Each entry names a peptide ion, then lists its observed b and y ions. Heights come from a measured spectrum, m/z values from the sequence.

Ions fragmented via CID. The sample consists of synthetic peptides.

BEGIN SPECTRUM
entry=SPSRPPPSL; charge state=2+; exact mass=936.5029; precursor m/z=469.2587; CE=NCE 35
mass|norm. int. [%]|annotation
132.102|1|y1
185.092|7|b2
214.616|1|b4^2
219.134|1|y2
263.143|1|b5^2
272.124|1|b3
311.669|5|b6^2
316.187|7|y3
360.195|19|b7^2
377.216|1|y7^2
403.711|34|b8^2
413.239|6|y4
425.743|17|y8^2
428.225|100|b4
510.292|87|y5
525.278|3|b5
622.331|3|b6
666.393|3|y6
719.383|1|b7
753.425|13|y7
806.416|7|b8
850.478|1|y8
END SPECTRUM

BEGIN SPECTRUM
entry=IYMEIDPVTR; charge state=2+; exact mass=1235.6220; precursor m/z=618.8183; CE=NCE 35
mass|norm. int. [%]|annotation
175.119|1|y1
276.167|4|y2
277.155|34|b2
294.161|1|y5^2
350.703|1|y6^2
375.235|1|y3
408.195|8|b3
415.224|1|y7^2
472.288|38|y4
480.745|33|y8^2
537.238|32|b4
562.276|12|y9^2
587.315|66|y5
650.322|26|b5
700.399|51|y6
765.349|18|b6
829.441|48|y7
862.401|1|b7
960.482|100|y8
961.470|42|b8
1062.518|2|b9
1123.545|4|y9
END SPECTRUM

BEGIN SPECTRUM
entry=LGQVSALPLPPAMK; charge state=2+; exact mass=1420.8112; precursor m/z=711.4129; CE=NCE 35
mass|norm. int. [%]|annotation
278.153|1|y2
299.171|4|b3
349.190|1|y3
398.240|4|b4
446.243|2|y4
469.281|1|y9^2
485.272|3|b5
543.296|29|y5
556.309|10|b6
562.331|1|y11^2
626.360|4|y12^2
654.871|3|y13^2
656.380|2|y6
669.393|51|b7
753.433|100|y7
766.446|1|b8
866.517|27|y8
879.530|24|b9
937.554|13|y9
976.583|2|b10
1024.586|19|y10
1073.635|1|b11
1123.654|5|y11
1144.672|2|b12
1275.713|3|b13
1308.734|1|y13
END SPECTRUM

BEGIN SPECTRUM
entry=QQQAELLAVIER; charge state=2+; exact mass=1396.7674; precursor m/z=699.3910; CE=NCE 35
mass|norm. int. [%]|annotation
257.124|5|b2
304.162|17|y2
385.183|3|b3
407.263|1|y7^2
417.246|100|y3
456.220|3|b4
507.303|1|y9^2
516.314|63|y4
571.332|9|y10^2
585.263|3|b5
587.351|84|y5
635.362|3|y11^2
811.431|9|b7
813.519|57|y7
882.468|9|b8
942.562|39|y8
981.536|16|b9
1013.599|23|y9
1094.620|4|b10
1141.658|23|y10
1223.663|2|b11
1269.716|1|y11
END SPECTRUM

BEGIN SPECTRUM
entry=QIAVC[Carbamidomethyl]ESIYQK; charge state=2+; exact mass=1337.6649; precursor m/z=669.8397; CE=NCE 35
mass|norm. int. [%]|annotation
242.150|5|b2
275.171|4|y2
313.187|5|b3
384.200|1|y6^2
412.255|6|b4
438.235|24|y3
464.216|8|y7^2
513.750|16|y8^2
549.268|10|y9^2
551.319|8|y4
572.286|2|b5
605.810|1|y10^2
638.351|21|y5
701.329|2|b6
767.393|21|y6
788.361|2|b7
901.445|5|b8
927.424|100|y7
1026.492|17|y8
1064.508|3|b9
1097.530|43|y9
1192.567|5|b10
1210.614|1|y10
END SPECTRUM

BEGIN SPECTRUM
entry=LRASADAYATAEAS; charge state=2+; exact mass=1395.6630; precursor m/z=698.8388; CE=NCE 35
mass|norm. int. [%]|annotation
270.192|3|b2
306.130|2|y3
341.230|3|b3
343.185|1|b7^2
377.167|4|y4
428.262|6|b4
460.235|2|b9^2
478.214|4|y5
499.299|14|b5
546.278|7|b11^2
549.251|11|y6
610.799|33|b12^2
614.326|8|b6
642.297|9|y13^2
646.318|100|b13^2
685.363|5|b7
712.315|2|y7
783.352|1|y8
848.426|9|b8
898.379|1|y9
919.463|10|b9
969.416|1|y10
1020.511|9|b10
1056.448|1|y11
1091.548|11|b11
1127.485|1|y12
1220.591|5|b12
1283.586|1|y13
END SPECTRUM

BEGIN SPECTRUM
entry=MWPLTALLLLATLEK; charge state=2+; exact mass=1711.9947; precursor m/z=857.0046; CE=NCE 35
mass|norm. int. [%]|annotation
276.155|3|y2
318.127|21|b2
389.239|9|y3
394.250|1|y7^2
415.180|4|b3
490.287|49|y4
507.334|1|y9^2
528.264|3|b4
542.852|3|y10^2
561.324|48|y5
593.376|3|y11^2
629.312|12|b5
674.408|34|y6
698.445|63|y13^2
700.349|12|b6
787.492|35|y7
791.484|9|y14^2
813.433|21|b7
900.576|17|y8
926.517|23|b8
1013.661|20|y9
1039.601|34|b9
1084.698|16|y10
1152.685|32|b10
1185.745|12|y11
1223.722|39|b11
1298.829|6|y12
1324.770|5|b12
1395.882|100|y13
1437.854|2|b13
1566.896|10|b14
1581.961|1|y14
END SPECTRUM

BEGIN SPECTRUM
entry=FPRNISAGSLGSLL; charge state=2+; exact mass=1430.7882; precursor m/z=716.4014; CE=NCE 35
mass|norm. int. [%]|annotation
245.128|9|b2
245.186|9|y2
332.218|2|y3
389.239|7|y4
401.230|3|b3
422.227|2|b8^2
465.743|2|b9^2
502.324|11|y5
515.273|11|b4
522.285|6|b10^2
550.796|12|b11^2
589.356|6|y6
594.312|50|b12^2
594.341|50|y12^2
628.357|94|b5
642.867|20|y13^2
646.377|14|y7
650.854|100|b13^2
715.389|1|b6
786.426|40|b7
804.446|22|y9
843.447|15|b8
917.530|2|y10
930.479|28|b9
1031.573|2|y11
1043.563|59|b10
1100.585|18|b11
1187.617|28|b12
1187.674|28|y12
1284.727|1|y13
1300.701|2|b13
END SPECTRUM

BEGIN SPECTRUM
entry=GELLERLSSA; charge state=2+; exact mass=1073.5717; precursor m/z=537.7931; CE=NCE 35
mass|norm. int. [%]|annotation
177.087|32|y2
187.071|12|b2
264.119|15|y3
300.155|42|b3
331.677|1|y6^2
349.695|1|b6^2
377.203|9|y4
388.219|1|y7^2
406.237|3|b7^2
413.239|24|b4
444.761|55|y8^2
449.753|18|b8^2
493.269|67|b9^2
509.282|2|y9^2
533.304|12|y5
542.282|1|b5
662.347|80|y6
698.383|23|b6
775.431|55|y7
811.467|60|b7
888.515|21|y8
898.499|100|b8
985.531|2|b9
END SPECTRUM

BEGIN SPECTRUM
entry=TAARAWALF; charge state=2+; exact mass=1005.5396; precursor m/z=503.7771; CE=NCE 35
mass|norm. int. [%]|annotation
166.086|33|y1
173.092|4|b2
200.619|1|b4^2
244.129|2|b3
279.170|26|y2
329.177|1|b6^2
350.207|13|y3
364.696|5|b7^2
382.216|1|y6^2
400.230|5|b4
417.735|1|y7^2
421.238|100|b8^2
453.253|1|y8^2
471.267|5|b5
536.287|3|y4
607.324|2|y5
657.347|27|b6
728.384|45|b7
763.425|2|y6
834.462|10|y7
841.468|91|b8
905.499|1|y8
END SPECTRUM

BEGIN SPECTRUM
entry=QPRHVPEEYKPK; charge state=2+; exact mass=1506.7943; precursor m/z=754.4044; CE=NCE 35
mass|norm. int. [%]|annotation
226.119|20|b2
244.166|58|y2
372.261|12|y3
382.220|10|b3
445.735|1|y7^2
487.246|6|b8^2
519.279|21|b4
535.324|63|y4
563.798|3|y9^2
618.347|83|b5
632.825|28|b10^2
641.849|71|y10^2
664.366|43|y5
681.352|17|b11^2
690.375|71|y11^2
715.400|32|b6
793.409|2|y6
844.442|26|b7
890.462|53|y7
973.485|52|b8
989.530|7|y8
1126.589|8|y9
1136.548|28|b9
1264.643|100|b10
1282.690|2|y10
1361.696|5|b11
1379.743|1|y11
END SPECTRUM

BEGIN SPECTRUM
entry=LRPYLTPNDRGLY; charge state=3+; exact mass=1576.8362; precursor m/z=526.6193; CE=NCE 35
mass|norm. int. [%]|annotation
182.081|6|y1
184.126|1|b3^2
270.192|1|b2
295.165|1|y2
312.161|1|y5^2
322.200|3|b5^2
352.187|1|y3
367.245|1|b3
372.724|53|b6^2
417.709|100|y7^2
421.250|1|b7^2
468.233|10|y8^2
478.272|1|b8^2
508.288|1|y4
530.309|2|b4
535.785|1|b9^2
606.306|1|y10^2
613.836|1|b10^2
623.315|2|y5
642.346|1|b11^2
643.393|8|b5
654.833|2|y11^2
698.888|50|b12^2
732.883|1|y12^2
737.358|5|y6
744.440|34|b6
834.410|23|y7
935.458|1|y8
1070.563|1|b9
END SPECTRUM